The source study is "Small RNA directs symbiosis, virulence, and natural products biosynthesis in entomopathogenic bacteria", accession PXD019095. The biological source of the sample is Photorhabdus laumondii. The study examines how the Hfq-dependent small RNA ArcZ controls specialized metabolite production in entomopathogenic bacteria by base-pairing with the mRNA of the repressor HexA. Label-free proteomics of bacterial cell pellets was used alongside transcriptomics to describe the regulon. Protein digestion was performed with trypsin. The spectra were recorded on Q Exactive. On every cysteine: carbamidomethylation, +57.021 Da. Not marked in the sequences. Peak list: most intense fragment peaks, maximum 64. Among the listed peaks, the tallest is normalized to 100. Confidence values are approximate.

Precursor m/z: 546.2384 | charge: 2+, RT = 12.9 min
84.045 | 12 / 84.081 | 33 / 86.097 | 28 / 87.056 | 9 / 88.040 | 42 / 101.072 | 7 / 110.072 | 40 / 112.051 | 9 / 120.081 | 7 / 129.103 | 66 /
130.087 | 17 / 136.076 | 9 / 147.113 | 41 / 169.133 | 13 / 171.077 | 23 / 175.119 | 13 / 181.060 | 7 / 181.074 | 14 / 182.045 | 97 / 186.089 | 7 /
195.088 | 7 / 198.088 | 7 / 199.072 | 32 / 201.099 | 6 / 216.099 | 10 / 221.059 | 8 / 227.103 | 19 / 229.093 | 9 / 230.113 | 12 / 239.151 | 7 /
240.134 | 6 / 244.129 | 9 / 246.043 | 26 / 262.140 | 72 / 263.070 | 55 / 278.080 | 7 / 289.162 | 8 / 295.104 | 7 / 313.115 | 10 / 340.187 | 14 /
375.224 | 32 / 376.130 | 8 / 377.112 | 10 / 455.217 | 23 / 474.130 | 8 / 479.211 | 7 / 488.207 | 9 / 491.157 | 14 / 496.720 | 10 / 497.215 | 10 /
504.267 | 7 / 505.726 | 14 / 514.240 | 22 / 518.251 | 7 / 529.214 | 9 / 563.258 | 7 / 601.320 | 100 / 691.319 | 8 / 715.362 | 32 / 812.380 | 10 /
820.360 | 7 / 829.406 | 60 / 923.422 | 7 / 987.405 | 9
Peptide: DM(ox)NNPEIDK
Chance of being right: 99%
Theoretical neutral mass: 1090.4601 Da
Mass error: +2.0 ppm
Share of listed intensity explained: 64%
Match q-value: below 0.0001
Source protein: 4-hydroxyphenylacetate 3-monooxygenase, oxygenase component (hpaB, A0A6L9JNE8)
Interpreted peaks:
84.045 | 12 (imm E-H2O) / 84.081 | 33 (imm K-NH3) / 86.097 | 28 (imm L/I) / 87.056 | 9 (imm N) / 88.040 | 42 (a1+) / 101.072 | 7 (?) / 110.072 | 40 (?) / 112.051 | 9 (?) / 120.081 | 7 (?) / 129.103 | 66 (y1-H2O+) /
130.087 | 17 (y1-NH3+) / 136.076 | 9 (?) / 147.113 | 41 (y1+) / 169.133 | 13 (?) / 171.077 | 23 (?) / 175.119 | 13 (?) / 181.060 | 7 (?) / 181.074 | 14 (?) / 182.045 | 97 (?) / 186.089 | 7 (?) /
195.088 | 7 (?) / 198.088 | 7 (?) / 199.072 | 32 (b2-CH4SO+) / 201.099 | 6 (int(NN-CO)) / 216.099 | 10 (?) / 221.059 | 8 (?) / 227.103 | 19 (int(PE)) / 229.093 | 9 (int(NN)) / 230.113 | 12 (?) / 239.151 | 7 (?) /
240.134 | 6 (?) / 244.129 | 9 (y2-H2O+) / 246.043 | 26 (?) / 262.140 | 72 (y2+) / 263.070 | 55 (b2+) / 278.080 | 7 (?) / 289.162 | 8 (?) / 295.104 | 7 (?) / 313.115 | 10 (b3-CH4SO+) / 340.187 | 14 (int(PEI)) /
375.224 | 32 (y3+) / 376.130 | 8 (int(M(ox)NN)) / 377.112 | 10 (b3+) / 455.217 | 23 (int(PEID)) / 474.130 | 8 (b4-NH3+) / 479.211 | 7 (?) / 488.207 | 9 (?) / 491.157 | 14 (b4+) / 496.720 | 10 (?) / 497.215 | 10 (?) /
504.267 | 7 (y4+) / 505.726 | 14 (?) / 514.240 | 22 (parent-CH4SO++) / 518.251 | 7 (?) / 529.214 | 9 (?) / 563.258 | 7 (?) / 601.320 | 100 (y5+) / 691.319 | 8 (?) / 715.362 | 32 (y6+) / 812.380 | 10 (y7-NH3+) /
820.360 | 7 (?) / 829.406 | 60 (y7+) / 923.422 | 7 (?) / 987.405 | 9 (?)